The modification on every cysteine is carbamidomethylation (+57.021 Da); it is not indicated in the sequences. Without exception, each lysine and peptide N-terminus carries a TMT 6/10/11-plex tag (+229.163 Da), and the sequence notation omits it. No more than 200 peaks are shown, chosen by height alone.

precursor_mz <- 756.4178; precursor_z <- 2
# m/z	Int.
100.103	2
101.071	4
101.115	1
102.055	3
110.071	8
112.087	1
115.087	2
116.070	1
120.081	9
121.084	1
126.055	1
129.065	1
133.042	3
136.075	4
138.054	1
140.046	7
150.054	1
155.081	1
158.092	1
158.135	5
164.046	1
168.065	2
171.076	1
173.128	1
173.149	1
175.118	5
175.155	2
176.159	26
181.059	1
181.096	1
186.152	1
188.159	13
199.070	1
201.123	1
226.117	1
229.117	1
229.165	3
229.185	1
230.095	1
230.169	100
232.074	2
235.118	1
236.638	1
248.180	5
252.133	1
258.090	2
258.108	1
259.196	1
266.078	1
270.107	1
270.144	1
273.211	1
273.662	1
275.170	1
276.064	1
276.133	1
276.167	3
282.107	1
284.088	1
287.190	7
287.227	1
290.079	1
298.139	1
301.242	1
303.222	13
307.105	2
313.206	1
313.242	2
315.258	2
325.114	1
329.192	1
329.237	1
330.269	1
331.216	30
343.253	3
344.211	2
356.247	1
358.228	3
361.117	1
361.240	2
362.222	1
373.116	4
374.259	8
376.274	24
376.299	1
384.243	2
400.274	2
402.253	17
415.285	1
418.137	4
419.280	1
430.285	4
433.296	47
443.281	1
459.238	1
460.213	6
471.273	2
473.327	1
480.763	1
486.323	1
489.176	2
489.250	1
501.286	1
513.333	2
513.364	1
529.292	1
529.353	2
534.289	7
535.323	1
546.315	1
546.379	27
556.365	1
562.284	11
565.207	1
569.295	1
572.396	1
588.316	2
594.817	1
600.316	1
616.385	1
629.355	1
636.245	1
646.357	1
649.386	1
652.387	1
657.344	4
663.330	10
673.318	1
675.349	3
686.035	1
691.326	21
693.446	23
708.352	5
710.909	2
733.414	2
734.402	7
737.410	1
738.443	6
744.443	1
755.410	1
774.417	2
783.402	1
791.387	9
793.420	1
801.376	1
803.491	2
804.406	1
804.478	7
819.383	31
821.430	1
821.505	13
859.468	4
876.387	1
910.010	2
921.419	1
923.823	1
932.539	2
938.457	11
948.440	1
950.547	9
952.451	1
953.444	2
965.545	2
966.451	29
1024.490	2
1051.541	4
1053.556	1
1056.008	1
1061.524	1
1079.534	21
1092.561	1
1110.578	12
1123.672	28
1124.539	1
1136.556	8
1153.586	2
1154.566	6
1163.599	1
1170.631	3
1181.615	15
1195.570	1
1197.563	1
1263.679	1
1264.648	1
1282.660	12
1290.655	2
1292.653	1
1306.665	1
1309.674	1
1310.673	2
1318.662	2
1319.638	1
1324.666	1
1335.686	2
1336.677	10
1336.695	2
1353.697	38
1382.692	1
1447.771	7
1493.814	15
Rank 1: TACEQFLGK - 99%
Chemical formula: C61[13C]8H112N14[15N]2O19S
Monoisotopic mass: 1510.8219 Da
Bond coverage: 8 of 8
Protein match: Band 7 domain-containing protein (NEMVEDRAFT_v1g189130, A7SF43)
Position in protein: 86-94
Precursor neutral mass: 1510.821 Da
Order taken from the database: none
Fragment ions: 230.169 cleaved tag, 433.296 y2, 819.383 b5, 331.216 b1, 966.451 b6, 546.379 y3, 376.274 y1, 693.446 y4, 691.326 b4, 1079.534 b7, 402.253 b2, 1181.615 y8, 821.505 y5, 303.222 a1, 1110.578 y7, 938.457 a6, 562.284 b3, 663.330 a4, 120.081 imm. F, 950.547 y6, 791.387 a5, 1136.556 b8, 374.259 a2, 534.289 a3, 804.478 y5-NH3, 1051.541 a7, 101.071 imm. Q, 418.137 int. CEQ, 133.042 imm. C(cam), 102.055 imm. E, 529.353 y3-NH3, 384.243 b2-H2O, 932.539 y6-H2O, 232.074 int. AC, 489.176 int. ACEQ, 290.079 int. CE, 565.207 int. CEQF, 361.117 int. ACE, 276.133 int. QF, 1061.524 b7-H2O, 121.084 imm. F 13C, 1092.561 y7-H2O, 948.440 b6-H2O, 258.108 int. EQ, 415.285 y2-H2O, 673.318 b4-H2O, 1163.599 y8-H2O, 801.376 b5-H2O

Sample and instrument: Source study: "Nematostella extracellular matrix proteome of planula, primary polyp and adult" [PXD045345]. Organism: Nematostella vectensis. Experimental condition: material: decellularized mesoglea (extracellular matrix). The protease here was trypsin. Spectra from Q Exactive.